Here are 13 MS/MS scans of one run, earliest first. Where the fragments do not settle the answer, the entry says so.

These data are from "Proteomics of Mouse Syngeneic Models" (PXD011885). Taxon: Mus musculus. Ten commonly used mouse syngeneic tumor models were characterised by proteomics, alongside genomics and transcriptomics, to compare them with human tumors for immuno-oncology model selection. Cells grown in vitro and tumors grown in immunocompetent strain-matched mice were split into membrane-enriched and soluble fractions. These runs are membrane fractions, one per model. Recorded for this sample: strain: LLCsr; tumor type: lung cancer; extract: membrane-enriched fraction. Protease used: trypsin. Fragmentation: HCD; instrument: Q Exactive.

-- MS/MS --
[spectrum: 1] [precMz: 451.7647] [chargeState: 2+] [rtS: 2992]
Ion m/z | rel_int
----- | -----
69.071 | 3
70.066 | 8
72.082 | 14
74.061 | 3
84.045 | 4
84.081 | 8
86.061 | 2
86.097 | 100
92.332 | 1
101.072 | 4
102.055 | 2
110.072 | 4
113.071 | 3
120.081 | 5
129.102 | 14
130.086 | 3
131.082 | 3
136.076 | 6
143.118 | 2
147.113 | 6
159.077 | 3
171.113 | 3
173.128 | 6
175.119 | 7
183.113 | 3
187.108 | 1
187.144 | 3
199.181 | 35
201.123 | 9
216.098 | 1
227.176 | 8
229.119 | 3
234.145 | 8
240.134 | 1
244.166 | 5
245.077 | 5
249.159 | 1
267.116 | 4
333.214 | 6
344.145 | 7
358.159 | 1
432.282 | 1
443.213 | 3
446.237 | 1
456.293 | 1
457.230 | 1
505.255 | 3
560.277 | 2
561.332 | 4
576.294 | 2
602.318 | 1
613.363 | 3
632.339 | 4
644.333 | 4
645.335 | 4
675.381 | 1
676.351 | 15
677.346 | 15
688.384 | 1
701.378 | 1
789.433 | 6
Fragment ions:
147.11 → y1
234.15 → y2
333.21 → y3
432.28 → y4
676.35 → y6
789.43 → y7
227.18 → b2
129.10 → y1-H2O
130.09 → y1-NH3
199.18 → a2
187.11 → internal VS
201.12 → internal ID-CO
229.12 → internal ID
245.08 → internal DE
344.15 → internal DEV
358.16 → internal IDE
443.21 → internal DEVV
457.23 → internal IDEV
72.08 → imm(V)
84.05 → imm(E-H2O)
84.08 → imm(K-NH3)
86.10 → imm(L/I)
102.06 → imm(E)
Best hit: IIDEVVSK
Confidence: almost certain, 99%
Taxon: Mus musculus

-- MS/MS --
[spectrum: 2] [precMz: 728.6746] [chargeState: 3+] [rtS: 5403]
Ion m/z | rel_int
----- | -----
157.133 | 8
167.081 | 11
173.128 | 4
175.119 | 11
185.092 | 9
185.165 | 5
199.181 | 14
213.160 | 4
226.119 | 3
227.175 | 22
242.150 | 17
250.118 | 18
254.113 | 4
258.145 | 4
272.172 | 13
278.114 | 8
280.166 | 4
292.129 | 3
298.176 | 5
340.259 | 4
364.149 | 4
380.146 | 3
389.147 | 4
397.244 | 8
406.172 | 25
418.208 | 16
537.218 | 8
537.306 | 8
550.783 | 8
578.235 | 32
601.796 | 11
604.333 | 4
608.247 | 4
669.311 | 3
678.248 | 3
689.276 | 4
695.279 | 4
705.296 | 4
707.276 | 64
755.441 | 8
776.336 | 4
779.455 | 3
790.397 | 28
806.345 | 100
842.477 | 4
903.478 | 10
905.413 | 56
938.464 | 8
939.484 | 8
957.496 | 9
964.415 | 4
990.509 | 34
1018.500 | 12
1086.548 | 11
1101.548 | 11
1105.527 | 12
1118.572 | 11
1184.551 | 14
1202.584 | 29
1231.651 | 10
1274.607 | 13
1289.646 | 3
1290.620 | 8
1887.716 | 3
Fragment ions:
175.12 → y1
418.21 → y4
578.24 → y5
707.28 → y6
806.35 → y7
905.41 → y8
1018.50 → y9
1105.53 → y10
1202.58 → y11
601.80 → y11++
278.11 → b2
406.17 → b3
537.22 → b4
608.25 → b5
695.28 → b6
389.15 → b3-NH3
678.25 → b6-NH3
776.34 → b7-H2O
964.42 → b9-H2O
250.12 → a2
167.08 → internal SP-H2O
185.09 → internal SP
185.17 → internal LV-CO
213.16 → internal LV
258.15 → internal ASV
280.17 → internal PSL-H2O
292.13 → internal YQ
298.18 → internal PSL
397.24 → internal PSLV
Best hit: NYQMASVTSPSLVVEC(+57.02)GGER
Confidence: almost certain, 99%
Taxon: Mus musculus
Another precursor seems to contribute: LLLQSIGETNIEK/2 at m/z 729.42, with b2 227.18, b3 340.26, y5 604.33, y7 790.40, y8 903.48, y9 990.51, y10 1118.57, y11 1231.65

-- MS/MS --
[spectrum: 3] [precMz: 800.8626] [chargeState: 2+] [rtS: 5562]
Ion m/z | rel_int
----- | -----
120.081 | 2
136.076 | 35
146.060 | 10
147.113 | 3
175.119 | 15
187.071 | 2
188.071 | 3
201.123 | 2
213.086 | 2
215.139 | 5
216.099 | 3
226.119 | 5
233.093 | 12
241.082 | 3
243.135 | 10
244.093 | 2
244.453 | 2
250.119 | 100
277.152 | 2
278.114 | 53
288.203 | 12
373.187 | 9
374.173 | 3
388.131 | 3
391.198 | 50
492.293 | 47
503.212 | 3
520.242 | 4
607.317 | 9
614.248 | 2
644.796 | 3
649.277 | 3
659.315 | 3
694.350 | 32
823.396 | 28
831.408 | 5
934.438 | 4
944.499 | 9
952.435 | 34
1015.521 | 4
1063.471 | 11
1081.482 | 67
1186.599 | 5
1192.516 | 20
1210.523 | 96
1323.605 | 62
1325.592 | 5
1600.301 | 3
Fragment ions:
175.12 → y1
288.20 → y2
492.29 → y4
607.32 → y5
694.35 → y6
823.40 → y7
952.44 → y8
1081.48 → y9
1210.52 → y10
1323.61 → y11
278.11 → b2
391.20 → b3
520.24 → b4
649.28 → b5
1063.47 → y9-H2O
1192.52 → y10-H2O
373.19 → b3-H2O
374.17 → b3-NH3
503.21 → b4-NH3
250.12 → a2
215.14 → internal LE-CO
243.14 → internal LE
120.08 → imm(F)
136.08 → imm(Y)
Best hit: NYLEEEESDGFLR
Confidence: almost certain, 99%
Taxon: Mus musculus

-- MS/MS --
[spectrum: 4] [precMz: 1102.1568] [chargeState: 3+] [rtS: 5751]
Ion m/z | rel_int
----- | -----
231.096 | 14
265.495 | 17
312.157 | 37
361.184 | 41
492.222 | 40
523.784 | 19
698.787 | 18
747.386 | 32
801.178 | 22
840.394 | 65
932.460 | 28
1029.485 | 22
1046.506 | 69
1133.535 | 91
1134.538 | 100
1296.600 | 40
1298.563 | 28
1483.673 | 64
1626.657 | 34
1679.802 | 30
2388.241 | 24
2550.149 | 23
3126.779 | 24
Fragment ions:
361.18 → y3
492.22 → y4
747.39 → y7
932.46 → y9
1046.51 → y10
1133.54 → y11
1296.60 → y12
698.79 → b14++
1626.66 → b16
1029.49 → y10-NH3
231.10 → a2
312.16 → internal PVD
1134.54 → y11 M+1
Best hit: EEGNPVASMGHSEAETPVDAYSNGQAALMGER
Confidence: highly likely, 90%
Taxon: Mus musculus

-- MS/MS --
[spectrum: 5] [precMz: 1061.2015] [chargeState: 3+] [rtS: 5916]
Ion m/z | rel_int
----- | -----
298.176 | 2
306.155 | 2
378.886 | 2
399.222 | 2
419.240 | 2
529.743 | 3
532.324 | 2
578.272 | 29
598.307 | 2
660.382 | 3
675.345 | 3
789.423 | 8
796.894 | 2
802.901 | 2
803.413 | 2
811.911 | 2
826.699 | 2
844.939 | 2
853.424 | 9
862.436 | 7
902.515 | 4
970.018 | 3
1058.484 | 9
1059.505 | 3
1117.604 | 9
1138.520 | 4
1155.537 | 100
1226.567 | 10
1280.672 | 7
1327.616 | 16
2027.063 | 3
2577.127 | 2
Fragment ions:
1058.48 → y11
529.74 → y11++
1155.54 → y12
578.27 → y12++
1226.57 → y13
1327.62 → y14
306.16 → b3
419.24 → b4
532.32 → b5
660.38 → b6
789.42 → b7
902.52 → b8
1117.60 → b11
1280.67 → b12
1138.52 → y12-NH3
1059.51 → y22-H2O++
675.35 → b13-H2O++
811.91 → b16-H2O++
862.44 → b17-H2O++
Best hit: PAHILQEISGAYSATTTITAPPSGGQQNGGEK
Confidence: highly likely, 90%
Taxon: Mus musculus

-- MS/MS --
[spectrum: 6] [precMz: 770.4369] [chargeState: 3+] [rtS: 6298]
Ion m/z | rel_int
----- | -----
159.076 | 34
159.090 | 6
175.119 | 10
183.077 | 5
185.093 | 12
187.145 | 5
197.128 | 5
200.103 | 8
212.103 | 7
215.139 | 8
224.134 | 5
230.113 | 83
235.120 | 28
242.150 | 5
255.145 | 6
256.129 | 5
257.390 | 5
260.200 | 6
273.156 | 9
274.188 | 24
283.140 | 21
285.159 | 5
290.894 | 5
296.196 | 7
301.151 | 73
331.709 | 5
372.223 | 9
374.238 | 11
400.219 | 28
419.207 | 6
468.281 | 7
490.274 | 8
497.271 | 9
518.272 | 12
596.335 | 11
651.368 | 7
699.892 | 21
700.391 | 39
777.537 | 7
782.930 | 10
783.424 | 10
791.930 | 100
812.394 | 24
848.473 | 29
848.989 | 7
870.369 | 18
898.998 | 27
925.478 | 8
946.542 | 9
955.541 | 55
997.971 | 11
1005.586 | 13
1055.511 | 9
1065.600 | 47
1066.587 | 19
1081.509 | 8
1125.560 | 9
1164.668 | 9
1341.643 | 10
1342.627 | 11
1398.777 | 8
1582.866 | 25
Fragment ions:
260.20 → y2
374.24 → y3
1065.60 → y10
1164.67 → y11
651.37 → y12++
1398.78 → y13
699.89 → y13++
1582.87 → y15
791.93 → y15++
848.47 → y16++
899.00 → y17++
955.54 → y18++
159.08 → b2
230.11 → b3
301.15 → b4
400.22 → b5
946.54 → y9-H2O
782.93 → y15-H2O++
783.42 → y15-NH3++
212.10 → b3-H2O
283.14 → b4-H2O
596.34 → b7-H2O
273.16 → a4
372.22 → a5
185.09 → internal PS
187.15 → internal LT-CO
197.13 → internal LT-H2O
215.14 → internal LT
235.12 → internal PH
242.15 → internal AAV
419.21 → internal PSPH
518.27 → internal PSPHV
Best hit: SAAAVLTIPSPHVTAAYSVVNLK
Confidence: almost certain, 99%
Taxon: Mus musculus

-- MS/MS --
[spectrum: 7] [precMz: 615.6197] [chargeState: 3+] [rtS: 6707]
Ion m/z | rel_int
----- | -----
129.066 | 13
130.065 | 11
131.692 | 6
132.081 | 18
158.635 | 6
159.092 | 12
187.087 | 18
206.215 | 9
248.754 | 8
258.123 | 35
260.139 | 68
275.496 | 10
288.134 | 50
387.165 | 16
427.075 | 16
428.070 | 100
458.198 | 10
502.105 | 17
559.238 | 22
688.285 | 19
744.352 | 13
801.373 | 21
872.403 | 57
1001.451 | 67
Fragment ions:
559.24 → y4
688.29 → y5
801.37 → y6
872.40 → y7
1001.45 → y8
288.13 → b2
260.14 → a2
258.12 → internal WA
387.17 → internal AWE
159.09 → imm(W)
Best hit: TWAWEAVEALESHC(+57.02)R
Confidence: highly likely, 90%

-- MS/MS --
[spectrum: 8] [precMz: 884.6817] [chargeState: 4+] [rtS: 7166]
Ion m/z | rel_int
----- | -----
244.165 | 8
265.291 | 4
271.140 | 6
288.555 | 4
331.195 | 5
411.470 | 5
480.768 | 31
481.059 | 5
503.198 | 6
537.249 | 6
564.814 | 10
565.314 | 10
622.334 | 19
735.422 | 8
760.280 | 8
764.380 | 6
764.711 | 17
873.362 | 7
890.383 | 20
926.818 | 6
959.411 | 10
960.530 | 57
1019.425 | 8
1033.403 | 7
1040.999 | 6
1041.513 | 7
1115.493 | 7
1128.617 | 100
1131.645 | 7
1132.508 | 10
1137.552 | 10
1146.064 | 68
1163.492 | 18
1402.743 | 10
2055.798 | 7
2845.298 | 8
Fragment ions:
244.17 → y2
331.20 → y3
565.31 → y5
622.33 → y6
735.42 → y7
960.53 → y9
480.77 → y9++
1128.62 → y11
564.81 → y11++
1146.06 → y21++
764.38 → y21+++
271.14 → b3
1019.43 → b9
1132.51 → b10
1137.55 → y21-NH3++
1115.49 → b10-NH3
Best hit: GVNWC(+57.02)ETTALLPNGGC(+57.02)QYLC(+57.02)LPAPQIGPHSPK
Confidence: highly likely, 90%
Taxon: Mus musculus

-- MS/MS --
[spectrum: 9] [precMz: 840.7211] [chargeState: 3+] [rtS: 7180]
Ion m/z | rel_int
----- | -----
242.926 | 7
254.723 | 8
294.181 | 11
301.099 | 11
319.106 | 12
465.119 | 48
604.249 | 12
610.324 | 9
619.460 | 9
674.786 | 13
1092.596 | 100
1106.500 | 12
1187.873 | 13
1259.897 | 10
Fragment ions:
294.18 → y2
1092.60 → y10
319.11 → b3
604.25 → b5
301.10 → b3-H2O
Best hit: C(+57.02)SAVWSEDGC(+57.02)IYPATITSIDFK
Confidence: about even, 60%

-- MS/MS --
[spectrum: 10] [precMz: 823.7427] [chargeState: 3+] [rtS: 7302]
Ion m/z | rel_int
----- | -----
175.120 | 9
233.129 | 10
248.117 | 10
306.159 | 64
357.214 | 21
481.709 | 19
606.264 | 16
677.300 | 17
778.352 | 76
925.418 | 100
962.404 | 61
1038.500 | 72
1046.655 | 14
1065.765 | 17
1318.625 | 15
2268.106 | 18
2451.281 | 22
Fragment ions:
175.12 → y1
306.16 → y2
606.26 → y5
677.30 → y6
778.35 → y7
925.42 → y8
1038.50 → y9
357.21 → b3
1318.63 → b12
Best hit: EKVPYTDDGLEAIIFTAQGDMR
Confidence: highly likely, 90%
Taxon: Mus musculus

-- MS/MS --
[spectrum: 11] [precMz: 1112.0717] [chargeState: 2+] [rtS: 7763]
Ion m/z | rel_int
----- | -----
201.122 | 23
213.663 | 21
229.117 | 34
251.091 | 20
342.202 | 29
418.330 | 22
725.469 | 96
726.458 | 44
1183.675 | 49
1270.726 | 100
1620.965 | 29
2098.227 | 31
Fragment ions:
725.47 → y6
1183.68 → y12
1270.73 → y13
229.12 → b2
342.20 → b3
201.12 → a2
Best hit: DLIYDMTTSGSGSGLPLLVQR
Confidence: highly likely, 90%
Taxon: Mus musculus

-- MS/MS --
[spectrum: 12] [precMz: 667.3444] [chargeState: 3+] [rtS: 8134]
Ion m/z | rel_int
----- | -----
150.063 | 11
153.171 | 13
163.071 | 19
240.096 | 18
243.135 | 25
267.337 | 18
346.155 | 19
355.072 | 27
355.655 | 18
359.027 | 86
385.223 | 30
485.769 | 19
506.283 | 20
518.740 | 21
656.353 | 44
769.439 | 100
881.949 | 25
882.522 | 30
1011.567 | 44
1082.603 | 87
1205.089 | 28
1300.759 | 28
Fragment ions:
163.07 → y2
656.35 → b6
769.44 → b7
385.22 → b7++
882.52 → b8
1011.57 → b9
506.28 → b9++
1082.60 → b10
243.14 → internal LE
Best hit: RTPMGLLLEALGQEQEAGS
Confidence: highly likely, 90%

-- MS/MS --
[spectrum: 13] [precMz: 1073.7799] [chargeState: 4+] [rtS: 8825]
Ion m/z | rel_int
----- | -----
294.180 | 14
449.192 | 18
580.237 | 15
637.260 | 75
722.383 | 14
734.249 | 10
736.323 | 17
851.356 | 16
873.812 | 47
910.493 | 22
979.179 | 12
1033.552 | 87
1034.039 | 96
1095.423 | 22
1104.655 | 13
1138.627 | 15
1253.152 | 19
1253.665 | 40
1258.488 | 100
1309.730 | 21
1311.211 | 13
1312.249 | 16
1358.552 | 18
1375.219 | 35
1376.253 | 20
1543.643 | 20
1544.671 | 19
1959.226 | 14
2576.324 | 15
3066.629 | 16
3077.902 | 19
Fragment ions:
449.19 → y3
580.24 → y4
637.26 → y5
736.32 → y6
851.36 → y7
1095.42 → y9
1258.49 → y10
1543.64 → y12
722.38 → b6
1104.66 → b9
1033.55 → b18++
1138.63 → b20++
1253.15 → b22++
1309.73 → b23++
1375.22 → b24++
979.18 → b25+++
910.49 → b16-H2O++
Best hit: TQLEHILLRPDTYIGSVEPLTQLMWVYDEDVGMNC(+57.02)R
Confidence: highly likely, 90%
Taxon: Mus musculus